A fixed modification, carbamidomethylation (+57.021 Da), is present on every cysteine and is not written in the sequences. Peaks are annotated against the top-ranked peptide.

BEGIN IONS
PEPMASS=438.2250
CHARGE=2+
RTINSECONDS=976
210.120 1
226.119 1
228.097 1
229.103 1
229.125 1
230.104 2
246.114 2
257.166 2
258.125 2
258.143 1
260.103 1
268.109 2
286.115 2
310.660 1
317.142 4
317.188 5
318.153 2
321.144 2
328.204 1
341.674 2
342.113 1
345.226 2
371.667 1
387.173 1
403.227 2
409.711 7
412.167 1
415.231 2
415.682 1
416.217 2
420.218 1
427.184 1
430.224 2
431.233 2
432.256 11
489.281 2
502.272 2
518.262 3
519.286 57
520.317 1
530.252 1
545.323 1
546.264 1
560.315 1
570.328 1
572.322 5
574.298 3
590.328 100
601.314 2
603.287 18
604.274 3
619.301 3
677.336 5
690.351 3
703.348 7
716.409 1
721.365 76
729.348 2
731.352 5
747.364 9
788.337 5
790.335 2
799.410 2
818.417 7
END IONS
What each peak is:
345.226  y3
432.256  y4
519.286  y5
590.328  y6
721.365  y7
818.417  y8
409.711  y8 2+
415.231  y4-NH3
703.348  y7-H2O
268.109  b3-H2O
258.125  a3
258.143  internal-SAV
317.142  internal-ASSA
Interpretation: GPMASSAVR
Confidence in the match: 99%
Other possibilities: nothing close
Modified residues: none
Molecular formula: C35H62N12O12S
Calculated monoisotopic mass: 874.4331 Da
Precursor error: +2.7 ppm
Intensity explained: 69%
Cleavages seen: 6 of 8
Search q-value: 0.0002
Protein's organism: Caulobacter vibrioides

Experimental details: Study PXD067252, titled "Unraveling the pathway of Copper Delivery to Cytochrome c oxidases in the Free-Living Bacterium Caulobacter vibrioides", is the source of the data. Origin (species): Caulobacter vibrioides NA1000. For digestion, trypsin was used. Acquired on timsTOF Pro.